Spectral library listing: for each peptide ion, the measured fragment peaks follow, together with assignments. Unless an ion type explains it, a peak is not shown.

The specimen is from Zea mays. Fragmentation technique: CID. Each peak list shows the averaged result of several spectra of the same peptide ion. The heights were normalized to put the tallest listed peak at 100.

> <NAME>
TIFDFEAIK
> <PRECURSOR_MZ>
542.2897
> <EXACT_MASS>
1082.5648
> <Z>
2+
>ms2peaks
187.1403 (7) (a2)
215.1346 (2) (b2)
260.1915 (3) (y2)
277.1123 (2) (internal FE)
331.2272 (6) (y3)
348.1490 (6) (internal FEA)
392.1389 (6) (internal DFE)
410.1637 (4) (internal FDF)
460.2695 (5) (y4)
461.2299 (1) (internal FEAI)
463.1745 (12) (internal DFEA)
539.2058 (10) (internal FDFE)
607.3359 (18) (y5)
705.3281 (2) (y6-17)
722.3610 (27) (y6)
851.4181 (2) (y7-18)
869.4282 (100) (y7)
982.5119 (4) (y8)
Chance of being right: 99%

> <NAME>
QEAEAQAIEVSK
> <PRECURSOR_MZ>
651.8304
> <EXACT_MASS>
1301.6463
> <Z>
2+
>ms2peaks
258.1049 (6) (b2)
312.1142 (11) (b3-17)
329.1407 (9) (b3)
333.2064 (7) (y3)
440.1692 (7) (b4-18)
441.1566 (20) (b4-17)
462.2491 (26) (y4)
511.2060 (5) (b5-18)
512.1900 (12) (b5-17)
529.2138 (6) (b5)
575.3297 (21) (y5)
639.2629 (5) (b6-18)
640.2490 (11) (b6-17)
642.8146 (100) (precursor-18(2+))
646.3664 (45) (y6)
657.2761 (4) (b6)
710.3007 (9) (b7-18)
711.2873 (19) (b7-17)
728.3093 (8) (b7)
757.3952 (14) (y7-17)
774.4239 (43) (y7)
845.4614 (48) (y8)
952.4234 (8) (b9-18)
956.4922 (3) (y9-18)
974.5030 (23) (y9)
1045.5416 (36) (y10)
1174.5873 (6) (y11)
Chance of being right: 99%

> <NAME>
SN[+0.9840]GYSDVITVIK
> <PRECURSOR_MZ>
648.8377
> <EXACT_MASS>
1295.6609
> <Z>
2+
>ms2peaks
260.0820 (12) (b3)
260.1913 (8) (y2)
359.2586 (10) (y3)
405.1323 (8) (b4-18)
460.3044 (22) (y4)
492.1633 (2) (b5-18)
510.2868 (4) (y9-18(2+))
573.3893 (27) (y5)
607.1927 (11) (b6-18)
625.2016 (11) (b6)
639.8275 (9) (precursor-18(2+))
672.4558 (26) (y6)
696.2694 (10) (a7)
706.2573 (8) (b7-18)
724.2681 (15) (b7)
787.4815 (45) (y7)
837.3513 (6) (b8)
874.5129 (100) (y8)
920.3858 (8) (b9-18)
1019.4591 (8) (b10-18)
1037.5743 (25) (y9)
1094.5918 (16) (y10)
1209.6169 (9) (y11)
Chance of being right: 99%